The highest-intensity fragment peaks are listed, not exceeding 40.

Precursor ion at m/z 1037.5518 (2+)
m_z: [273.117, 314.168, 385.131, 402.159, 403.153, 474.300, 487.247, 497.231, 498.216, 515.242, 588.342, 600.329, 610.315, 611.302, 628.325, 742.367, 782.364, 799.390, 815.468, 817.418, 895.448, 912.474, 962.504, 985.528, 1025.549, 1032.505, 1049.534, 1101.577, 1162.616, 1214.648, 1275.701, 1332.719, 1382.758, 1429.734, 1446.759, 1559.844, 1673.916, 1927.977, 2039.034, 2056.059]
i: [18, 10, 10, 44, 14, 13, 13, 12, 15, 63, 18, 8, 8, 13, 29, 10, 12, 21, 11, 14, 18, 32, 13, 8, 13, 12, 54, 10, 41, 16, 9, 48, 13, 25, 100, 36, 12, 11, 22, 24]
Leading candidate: SNAELINGLLSM(+15.99)NLNKLSGA-(-0.98) [99%]
Mods: oxidation on M12 and amidation on the C-terminus
Molecular formula: C87H152N26O30S
Theoretical neutral mass: 2073.0888 Da
Mass error: +0.1 ppm
Matched intensity: 86%
Bond coverage: 12 of 19
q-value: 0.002
From protein: Pigment dispersing factor homolog pdf-1 (pdf-1, G8JYC6)
Protein positions: 66-85
Measured neutral mass: 2073.089 Da
Fragment ions:
y5: 474.30
y6 +N: 588.34
y8 +NL: 815.47
y9 +M(+15.99): 962.50
y10 +S: 1049.53
y11 +L: 1162.62
y12 +L: 1275.70
y13 +G: 1332.72
y14 +N: 1446.76
y15 +I: 1559.84
b3 +SNA: 273.12
b4 +E: 402.16
b5 +L: 515.24
b6 +I: 628.33
b7 +N: 742.37
b8 +G: 799.39
b9 +L: 912.47
b10 +L: 1025.55
y10-CH4SO: 985.53
y10-NH3: 1032.51
y14-CH4SO: 1382.76
y14-NH3: 1429.73
b4-NH3: 385.13
b5-H2O: 497.23
b5-NH3: 498.22
b6-H2O: 610.32
b6-NH3: 611.30
b8-NH3: 782.36
b9-NH3: 895.45
a5: 487.25
a6: 600.33
int AEL: 314.17

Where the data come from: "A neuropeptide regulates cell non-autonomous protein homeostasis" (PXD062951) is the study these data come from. organism=Caenorhabditis elegans. Experimental condition: material: whole worms (adult hermaphrodites); time: day 2 of adulthood; medium: liquid culture with E. coli OP50; extract: methanol/water/acetic acid peptide extract, delipidated, size-excluded, C18 desalted. Note that the peptides were measured with no protease digestion. Instrument for these spectra: Q Exactive.